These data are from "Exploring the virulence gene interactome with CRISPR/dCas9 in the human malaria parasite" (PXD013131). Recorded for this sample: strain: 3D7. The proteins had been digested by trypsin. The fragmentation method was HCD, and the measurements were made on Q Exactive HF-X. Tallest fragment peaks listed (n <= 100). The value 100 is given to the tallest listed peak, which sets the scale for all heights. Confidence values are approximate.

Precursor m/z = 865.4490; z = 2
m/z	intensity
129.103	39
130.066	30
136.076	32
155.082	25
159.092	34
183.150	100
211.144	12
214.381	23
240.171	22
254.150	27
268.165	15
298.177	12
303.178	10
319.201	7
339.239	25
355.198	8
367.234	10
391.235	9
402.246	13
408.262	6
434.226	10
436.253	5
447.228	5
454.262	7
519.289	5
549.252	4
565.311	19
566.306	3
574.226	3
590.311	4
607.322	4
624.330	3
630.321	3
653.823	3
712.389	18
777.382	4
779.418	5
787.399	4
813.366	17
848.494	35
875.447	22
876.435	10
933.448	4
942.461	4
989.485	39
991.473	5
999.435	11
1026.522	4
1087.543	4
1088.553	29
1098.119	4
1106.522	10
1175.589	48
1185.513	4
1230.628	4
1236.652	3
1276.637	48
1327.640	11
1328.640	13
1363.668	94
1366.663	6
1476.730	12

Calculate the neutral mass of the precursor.
Using (m/z − 1.00728) × 2, the mass is 1728.883 Da.

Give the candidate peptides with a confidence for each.
VGPISTSVNYFYVQR
Probability: 99%

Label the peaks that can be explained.
303.178 (y2) | 402.246 (y3) | 565.311 (y4) | 875.447 (y6) | 989.485 (y7) | 1088.553 (y8) | 1175.589 (y9) | 1276.637 (y10) | 1363.668 (y11) | 787.399 (y13^2) | 254.150 (b3) | 367.234 (b4) | 454.262 (b5) | 1328.640 (b12) | 436.253 (b5-H2O) | 624.330 (b7-H2O) | 129.103 (a2) | 339.239 (a4) | 155.082 (internal-GP) | 183.150 (internal-PI-CO) | 211.144 (internal-PI) | 268.165 (internal-GPI) | 298.177 (internal-PIS) | 355.198 (internal-GPIS) | 136.076 (Imm-Y)